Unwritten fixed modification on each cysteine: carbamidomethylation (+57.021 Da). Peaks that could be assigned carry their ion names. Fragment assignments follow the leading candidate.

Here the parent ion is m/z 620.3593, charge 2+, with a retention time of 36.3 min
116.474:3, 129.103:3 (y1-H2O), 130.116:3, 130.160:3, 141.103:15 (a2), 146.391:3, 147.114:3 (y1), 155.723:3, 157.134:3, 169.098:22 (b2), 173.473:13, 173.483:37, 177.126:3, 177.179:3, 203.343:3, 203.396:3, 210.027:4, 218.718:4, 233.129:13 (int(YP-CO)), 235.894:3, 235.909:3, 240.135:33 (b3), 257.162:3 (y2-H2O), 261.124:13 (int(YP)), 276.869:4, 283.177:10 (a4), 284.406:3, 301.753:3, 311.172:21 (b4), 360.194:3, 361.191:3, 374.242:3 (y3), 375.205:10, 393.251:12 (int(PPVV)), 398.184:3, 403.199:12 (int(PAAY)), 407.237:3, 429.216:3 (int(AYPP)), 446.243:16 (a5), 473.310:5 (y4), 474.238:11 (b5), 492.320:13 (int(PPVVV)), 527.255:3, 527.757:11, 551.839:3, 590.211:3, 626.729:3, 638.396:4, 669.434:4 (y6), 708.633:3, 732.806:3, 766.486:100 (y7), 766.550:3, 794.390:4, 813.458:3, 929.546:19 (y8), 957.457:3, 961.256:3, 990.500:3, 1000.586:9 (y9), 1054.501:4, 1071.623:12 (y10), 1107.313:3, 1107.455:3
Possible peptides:
* APAAYPPVVVQK - 99%
Chemical formula: C59H94N14O15
Calculated monoisotopic mass: 1238.7023 Da
Precursor error: +1.4 ppm
Matched intensity: 66%
Residues the ladder does not order: A1-P2, P7-V8, V10-Q11

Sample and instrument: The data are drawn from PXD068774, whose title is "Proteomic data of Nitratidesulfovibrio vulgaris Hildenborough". Derived from Nitratidesulfovibrio vulgaris str. Hildenborough. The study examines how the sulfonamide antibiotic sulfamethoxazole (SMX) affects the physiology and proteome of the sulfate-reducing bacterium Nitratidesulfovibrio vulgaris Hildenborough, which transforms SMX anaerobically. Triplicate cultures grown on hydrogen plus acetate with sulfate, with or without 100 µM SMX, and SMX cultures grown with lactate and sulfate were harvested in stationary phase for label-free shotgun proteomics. Experimental condition: strain: Hildenborough DSM 644; material: whole cell pellet; treatment: no sulfamethoxazole; dose: 0 µM; medium: hydrogen, acetate, sulfate; time: day 31, late stationary phase; extract: tryptic digest of crude extract. Peptides were generated by digestion with trypsin. Fragment spectra were generated by HCD and measured on Orbitrap Fusion.